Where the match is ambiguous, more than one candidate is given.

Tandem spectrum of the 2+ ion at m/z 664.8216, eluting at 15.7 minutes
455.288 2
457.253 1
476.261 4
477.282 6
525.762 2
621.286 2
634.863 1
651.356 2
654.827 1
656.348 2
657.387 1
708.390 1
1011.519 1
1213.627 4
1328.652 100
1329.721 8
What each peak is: 457.253: y5 | 651.356: y7 | 708.390: y8 | 476.261: y10^2+ | 1213.627: y12
Peptide call: DFDSRGPPPGAGR
Assignment confidence: 90%
Modified residues: none
Monoisotopic mass: 1327.6269 Da
Intensity explained: 9%
Neutral mass: 1327.629 Da
Residues the ladder does not order: F2-D3, S4-R5, P9-R13

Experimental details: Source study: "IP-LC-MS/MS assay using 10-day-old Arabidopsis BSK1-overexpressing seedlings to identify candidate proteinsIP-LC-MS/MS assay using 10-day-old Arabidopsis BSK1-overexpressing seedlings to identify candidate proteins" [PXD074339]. The biological material was derived from Arabidopsis thaliana. Sample conditions: material: seedlings; time: 10 days; extract: anti-GFP immunoprecipitation. Proteins were cut into peptides with trypsin. Precursors were fragmented using CID; instrument: timsTOF Pro.